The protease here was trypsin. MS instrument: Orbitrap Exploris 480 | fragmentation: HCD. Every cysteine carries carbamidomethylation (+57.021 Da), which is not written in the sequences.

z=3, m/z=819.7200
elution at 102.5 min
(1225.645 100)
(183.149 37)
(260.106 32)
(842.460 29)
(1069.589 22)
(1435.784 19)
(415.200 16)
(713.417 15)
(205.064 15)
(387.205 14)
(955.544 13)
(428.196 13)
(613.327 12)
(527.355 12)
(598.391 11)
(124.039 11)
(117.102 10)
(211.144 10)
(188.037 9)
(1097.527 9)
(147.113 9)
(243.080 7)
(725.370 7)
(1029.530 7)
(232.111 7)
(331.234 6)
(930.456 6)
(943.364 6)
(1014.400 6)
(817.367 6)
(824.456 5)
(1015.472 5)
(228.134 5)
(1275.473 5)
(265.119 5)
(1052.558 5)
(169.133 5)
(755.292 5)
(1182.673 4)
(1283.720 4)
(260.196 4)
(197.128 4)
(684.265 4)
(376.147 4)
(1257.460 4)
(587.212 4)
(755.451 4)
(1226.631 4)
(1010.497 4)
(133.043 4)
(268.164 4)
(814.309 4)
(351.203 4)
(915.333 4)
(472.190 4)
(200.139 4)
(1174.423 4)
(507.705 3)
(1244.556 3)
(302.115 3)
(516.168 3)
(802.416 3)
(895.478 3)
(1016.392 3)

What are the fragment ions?
260.106 → b2+
842.460 → y8+
1069.589 → y10+
713.417 → y7+
955.544 → y9+
428.196 → b4+
527.355 → y5+
598.391 → y6+
147.113 → y1+
232.111 → a2+
331.234 → y3+
943.364 → b8+
1014.400 → b9+
824.456 → y8-H2O+
1015.472 → y18++
1275.473 → b11+
1052.558 → y10-NH3+
1182.673 → y11+
1283.720 → y12+
260.196 → y2+
684.265 → internal-PAPCEE
1257.460 → b11-H2O+
587.212 → internal-PCEEA
133.043 → imm. C(cam)
268.164 → internal-APV
1174.423 → b10+

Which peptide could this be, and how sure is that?
VCPAPCEEACTLNLEDAPVAIK
P(correct): 99%
Further peaks fit a co-eluting peptide: GM[+15.9949]PIPVVITYYQDK/2 at m/z 820.42, with b2+ 205.064, b3+ 302.115, b4+ 415.200, y6+ 817.367, y7+ 930.456, y8+ 1029.530, y10+ 1225.645, y12+ 1435.784